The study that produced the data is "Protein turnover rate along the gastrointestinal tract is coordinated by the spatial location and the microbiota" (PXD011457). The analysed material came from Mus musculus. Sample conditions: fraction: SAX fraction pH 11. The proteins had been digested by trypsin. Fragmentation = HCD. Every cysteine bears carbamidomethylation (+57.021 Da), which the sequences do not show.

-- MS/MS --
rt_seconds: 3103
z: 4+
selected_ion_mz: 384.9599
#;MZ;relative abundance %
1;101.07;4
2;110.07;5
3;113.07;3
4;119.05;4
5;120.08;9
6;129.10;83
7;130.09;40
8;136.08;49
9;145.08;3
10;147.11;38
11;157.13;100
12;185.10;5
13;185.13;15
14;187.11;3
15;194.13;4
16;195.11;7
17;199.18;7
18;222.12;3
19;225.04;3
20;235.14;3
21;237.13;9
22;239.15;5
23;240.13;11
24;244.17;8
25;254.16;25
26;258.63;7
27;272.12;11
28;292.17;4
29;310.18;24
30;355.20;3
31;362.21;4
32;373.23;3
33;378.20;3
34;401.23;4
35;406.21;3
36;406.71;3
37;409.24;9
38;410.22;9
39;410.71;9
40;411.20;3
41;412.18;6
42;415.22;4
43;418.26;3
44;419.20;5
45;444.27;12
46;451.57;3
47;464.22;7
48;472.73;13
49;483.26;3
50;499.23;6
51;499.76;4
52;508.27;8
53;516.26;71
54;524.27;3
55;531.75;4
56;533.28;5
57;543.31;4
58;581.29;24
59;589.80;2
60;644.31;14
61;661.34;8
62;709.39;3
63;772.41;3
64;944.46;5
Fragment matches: [(147.11, "y1 +K"), (310.18, "y2 +Y"), (409.24, "y3 +V"), (524.27, "y4 +D"), (581.29, "y5 +G"), (709.39, "y6 +K"), (355.20, "y6²⁺"), (237.13, "y6³⁺"), (451.57, "y11³⁺"), (185.13, "b2 +AL"), (129.10, "y1-H2O"), (130.09, "y1-NH3"), (292.17, "y2-H2O"), (410.22, "y7-H2O²⁺"), (410.71, "y7-NH3²⁺"), (157.13, "a2"), (254.16, "int(PR)"), (272.12, "int(GDV)"), (401.23, "int(PRF)"), (419.20, "int(RFD)"), (516.26, "int(PRFD)"), (644.31, "int(PRFDQ)"), (772.41, "int(PRFDQK)"), (101.07, "immonium Q"), (120.08, "immonium F"), (136.08, "immonium Y")]
Suggested sequence: ALPRFDQKGDVYK
Reliability: 0.99
PTMs: none | Formula: C70H109N19O20 | Calculated mass: 1535.8096 Da | Error: +0.6 ppm | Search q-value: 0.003 | Species: Mus musculus | Measured neutral mass: 1535.810 Da